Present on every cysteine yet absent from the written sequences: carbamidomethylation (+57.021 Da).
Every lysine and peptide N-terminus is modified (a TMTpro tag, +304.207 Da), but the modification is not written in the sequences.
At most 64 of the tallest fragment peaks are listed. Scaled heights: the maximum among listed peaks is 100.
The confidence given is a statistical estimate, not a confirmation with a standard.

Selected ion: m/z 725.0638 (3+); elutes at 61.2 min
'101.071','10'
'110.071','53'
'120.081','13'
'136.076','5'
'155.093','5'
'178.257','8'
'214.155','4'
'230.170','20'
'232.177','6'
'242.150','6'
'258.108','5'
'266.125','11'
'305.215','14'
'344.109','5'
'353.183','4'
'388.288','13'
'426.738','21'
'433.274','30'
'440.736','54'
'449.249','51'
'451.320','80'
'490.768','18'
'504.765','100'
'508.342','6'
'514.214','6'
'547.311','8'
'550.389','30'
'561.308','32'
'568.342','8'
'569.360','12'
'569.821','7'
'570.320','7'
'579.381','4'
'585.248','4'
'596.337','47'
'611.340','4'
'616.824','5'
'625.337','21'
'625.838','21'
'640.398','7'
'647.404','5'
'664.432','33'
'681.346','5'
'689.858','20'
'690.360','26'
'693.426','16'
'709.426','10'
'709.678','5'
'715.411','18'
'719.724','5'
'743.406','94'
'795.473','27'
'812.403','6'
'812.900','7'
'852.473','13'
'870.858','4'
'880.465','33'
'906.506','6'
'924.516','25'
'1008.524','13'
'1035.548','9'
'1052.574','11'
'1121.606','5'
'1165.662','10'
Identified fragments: {"immonium Q": 101.07, "immonium H": 110.07, "immonium F": 120.08, "immonium Y": 136.08, "internal QL-CO": 214.16, "internal QL": 242.15, "internal QE": 258.11, "internal HQ": 266.13, "cleaved tag": 305.22, "b1": 433.27, "b4²⁺": 440.74, "y1": 451.32, "b5²⁺": 504.77, "y2": 550.39, "b6²⁺": 561.31, "a2": 568.34, "b2": 596.34, "b7-NH3²⁺": 616.82, "b7²⁺": 625.34, "b7²⁺ M+1": 625.84, "y3-NH3": 647.40, "y3": 664.43, "b8-NH3²⁺": 681.35, "b8²⁺": 689.86, "b8²⁺ M+1": 690.36, "a3": 715.41, "b3": 743.41, "y4": 795.47, "b10²⁺": 812.40, "b10²⁺ M+1": 812.90, "a4": 852.47, "b4": 880.47, "y5-H2O": 906.51, "y5": 924.52, "b5": 1008.52, "y6-NH3": 1035.55, "y6": 1052.57, "b6": 1121.61, "y7": 1165.66}
Top candidate: QYFHQLQEMNVK
Estimated confidence: 99%
Mods: only the fixed ones | Matched intensity: 78% | Backbone bonds with an ion: 11 of 11 | Protein's organism: Mus musculus | Stretches of unproven order: none

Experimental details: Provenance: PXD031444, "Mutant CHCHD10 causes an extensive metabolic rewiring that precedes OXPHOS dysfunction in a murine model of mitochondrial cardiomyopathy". Sample organism: Mus musculus. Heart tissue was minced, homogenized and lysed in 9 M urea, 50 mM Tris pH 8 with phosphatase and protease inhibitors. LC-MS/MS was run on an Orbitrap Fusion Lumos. The digestion used trypsin. Measured on Orbitrap Fusion Lumos (HCD).